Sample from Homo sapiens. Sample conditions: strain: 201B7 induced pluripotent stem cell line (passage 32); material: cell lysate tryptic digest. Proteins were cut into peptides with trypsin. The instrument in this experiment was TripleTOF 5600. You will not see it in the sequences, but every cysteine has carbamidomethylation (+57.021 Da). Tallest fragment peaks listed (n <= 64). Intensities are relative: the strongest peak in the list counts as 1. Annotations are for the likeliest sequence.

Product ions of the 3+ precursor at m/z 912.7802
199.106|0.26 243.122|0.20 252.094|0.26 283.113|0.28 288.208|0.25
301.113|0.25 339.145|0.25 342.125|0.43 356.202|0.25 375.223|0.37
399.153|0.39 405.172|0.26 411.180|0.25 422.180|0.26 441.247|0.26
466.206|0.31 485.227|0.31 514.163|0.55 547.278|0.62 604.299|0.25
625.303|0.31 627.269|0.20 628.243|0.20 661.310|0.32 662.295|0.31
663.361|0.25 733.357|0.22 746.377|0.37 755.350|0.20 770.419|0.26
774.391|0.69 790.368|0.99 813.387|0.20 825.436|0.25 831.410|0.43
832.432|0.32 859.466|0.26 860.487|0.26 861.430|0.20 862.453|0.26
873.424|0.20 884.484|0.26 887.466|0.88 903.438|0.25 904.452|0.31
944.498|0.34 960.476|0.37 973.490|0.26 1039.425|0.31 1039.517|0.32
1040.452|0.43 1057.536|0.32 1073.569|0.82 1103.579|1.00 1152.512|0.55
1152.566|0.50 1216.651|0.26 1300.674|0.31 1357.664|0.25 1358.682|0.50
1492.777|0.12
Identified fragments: 441.247 y3, 625.303 b11++, 663.361 b6, 960.476 y7, 1073.569 y8, 1152.566 b10, 1358.682 y11
Plausible peptides: {"IQNAVHCTDLPEDGLLEVQYFFK": "90%"}
Mods: only the fixed ones | Molecular formula: C124H186N30O38S | Intensity explained: 14% | Backbone bonds with an ion: 7 of 22 | Organism: Homo sapiens | Order not fixed by the main ion series: I1-H6, C7-L10, D13-L15, E17-Y20, F21-K23